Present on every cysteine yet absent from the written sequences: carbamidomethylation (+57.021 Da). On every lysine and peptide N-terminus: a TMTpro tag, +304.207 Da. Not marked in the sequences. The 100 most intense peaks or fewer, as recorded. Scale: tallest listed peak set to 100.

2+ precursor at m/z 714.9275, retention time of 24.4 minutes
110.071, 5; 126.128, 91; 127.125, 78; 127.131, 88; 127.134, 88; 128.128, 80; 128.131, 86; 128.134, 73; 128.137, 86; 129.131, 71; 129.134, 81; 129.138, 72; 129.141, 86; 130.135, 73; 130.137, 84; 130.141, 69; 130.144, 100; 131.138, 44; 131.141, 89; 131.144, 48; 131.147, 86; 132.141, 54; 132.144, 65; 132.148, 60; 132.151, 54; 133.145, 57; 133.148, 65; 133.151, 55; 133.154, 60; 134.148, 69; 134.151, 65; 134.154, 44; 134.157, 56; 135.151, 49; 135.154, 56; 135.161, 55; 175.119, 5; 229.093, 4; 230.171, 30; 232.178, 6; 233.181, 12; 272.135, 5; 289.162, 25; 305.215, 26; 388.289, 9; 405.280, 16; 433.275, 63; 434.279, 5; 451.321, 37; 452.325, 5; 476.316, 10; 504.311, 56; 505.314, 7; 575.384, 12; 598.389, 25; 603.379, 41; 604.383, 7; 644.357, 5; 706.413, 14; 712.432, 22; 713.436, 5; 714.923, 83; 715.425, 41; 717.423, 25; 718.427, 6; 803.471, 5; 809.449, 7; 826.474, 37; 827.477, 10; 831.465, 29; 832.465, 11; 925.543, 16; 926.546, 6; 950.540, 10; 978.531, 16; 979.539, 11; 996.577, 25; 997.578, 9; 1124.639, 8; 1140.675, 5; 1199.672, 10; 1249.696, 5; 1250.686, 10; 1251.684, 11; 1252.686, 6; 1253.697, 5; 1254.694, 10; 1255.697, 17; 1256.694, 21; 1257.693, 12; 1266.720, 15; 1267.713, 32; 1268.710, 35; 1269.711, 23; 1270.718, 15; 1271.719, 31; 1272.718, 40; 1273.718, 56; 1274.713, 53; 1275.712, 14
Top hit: QAVNNFK - 0.99
Mods: only the fixed ones
Elemental formula: C52[13C]14H107N13[15N]4O17
Theoretical neutral mass: 1427.8382 Da
Error: +1.6 ppm
Cleavages seen: 6 of 6
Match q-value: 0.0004
Order not fixed by the main ion series: none
Assigned peaks:
y1 451.321
y2 598.389
y3 712.432
y4 826.474
y5 925.543
y6 996.577
b1 433.275
b2 504.311
b3 603.379
b4 717.423
b5 831.465
b6 978.531
y4-NH3 809.449
a1 405.280
a2 476.316
a3 575.384
a5 803.471
a6 950.540
precursor-NH3^2 706.413
precursor^2 714.923
int. NN 229.093
whole tag 305.215
tag reporter 126.128
tag reporter 127.125
tag reporter 127.131
tag reporter 127.134
tag reporter 128.128
tag reporter 128.131
tag reporter 128.134
tag reporter 128.137
tag reporter 129.131
tag reporter 129.134
tag reporter 129.138
tag reporter 129.141
tag reporter 130.135
tag reporter 130.137
tag reporter 130.141
tag reporter 130.144
tag reporter 131.138
tag reporter 131.141
tag reporter 131.144
tag reporter 131.147
tag reporter 132.141
tag reporter 132.144
tag reporter 132.148
tag reporter 132.151
tag reporter 133.145
tag reporter 133.148
tag reporter 133.151
tag reporter 133.154
tag reporter 134.148
tag reporter 134.151
tag reporter 134.154
tag reporter 134.157
tag reporter 135.151
tag reporter 135.154
tag reporter 135.161
b1+i 434.279
y1+i 452.325
b2+i 505.314
b3+i 604.383
y3+i 713.436
precursor^2+i 715.425
b4+i 718.427
y4+i 827.477
b5+i 832.465
y5+i 926.546
b6+i 979.539
y6+i 997.578

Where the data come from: Taxon: Homo sapiens. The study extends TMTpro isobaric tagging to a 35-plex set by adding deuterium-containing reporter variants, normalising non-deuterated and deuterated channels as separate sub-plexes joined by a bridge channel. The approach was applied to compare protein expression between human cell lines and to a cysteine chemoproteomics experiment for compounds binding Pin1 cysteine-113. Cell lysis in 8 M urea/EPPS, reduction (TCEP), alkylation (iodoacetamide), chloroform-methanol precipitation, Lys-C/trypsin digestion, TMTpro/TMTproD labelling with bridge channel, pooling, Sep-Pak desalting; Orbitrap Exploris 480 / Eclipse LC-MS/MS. Sample conditions: material: cells. The protease used was trypsin. For these spectra the fragmentation method was HCD.